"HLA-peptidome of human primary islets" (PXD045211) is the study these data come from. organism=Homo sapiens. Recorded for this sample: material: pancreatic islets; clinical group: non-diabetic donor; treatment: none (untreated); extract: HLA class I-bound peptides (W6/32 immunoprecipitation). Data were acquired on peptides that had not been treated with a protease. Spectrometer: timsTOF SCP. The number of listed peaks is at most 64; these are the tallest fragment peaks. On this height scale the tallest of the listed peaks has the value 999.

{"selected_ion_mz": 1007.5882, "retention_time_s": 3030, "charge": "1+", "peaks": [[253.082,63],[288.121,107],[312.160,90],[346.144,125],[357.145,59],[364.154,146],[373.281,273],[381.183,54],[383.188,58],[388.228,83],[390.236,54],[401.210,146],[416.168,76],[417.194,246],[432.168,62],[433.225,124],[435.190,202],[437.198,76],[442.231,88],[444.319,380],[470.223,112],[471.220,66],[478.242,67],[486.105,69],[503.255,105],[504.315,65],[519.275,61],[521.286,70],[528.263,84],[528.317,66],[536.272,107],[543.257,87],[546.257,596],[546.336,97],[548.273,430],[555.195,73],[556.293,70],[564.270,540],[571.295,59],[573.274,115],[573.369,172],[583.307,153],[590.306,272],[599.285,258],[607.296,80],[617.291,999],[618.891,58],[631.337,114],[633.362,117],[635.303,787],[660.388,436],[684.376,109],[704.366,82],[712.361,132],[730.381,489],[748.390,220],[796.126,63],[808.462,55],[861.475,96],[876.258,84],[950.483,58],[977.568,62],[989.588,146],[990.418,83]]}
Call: SIFSEALLK, fair; FSISEAIKL, speculative
Different peptides fit this precursor.
Precursor neutral mass: 1006.581 Da
Assigned peaks under the best match: 288.121 = int(SEA); 346.144 = int(FSE-H2O); 364.154 = int(FSE); 373.281 = y3; 401.210 = int(SEAL); 435.190 = int(FSEA); 444.319 = y4; 536.272 = a5; 546.257 = b5-H2O; 564.270 = b5; 573.369 = y5; 617.291 = b6-H2O; 635.303 = b6; 660.388 = y6; 730.381 = b7-H2O; 748.390 = b7; 861.475 = b8; 989.588 = prec-H2O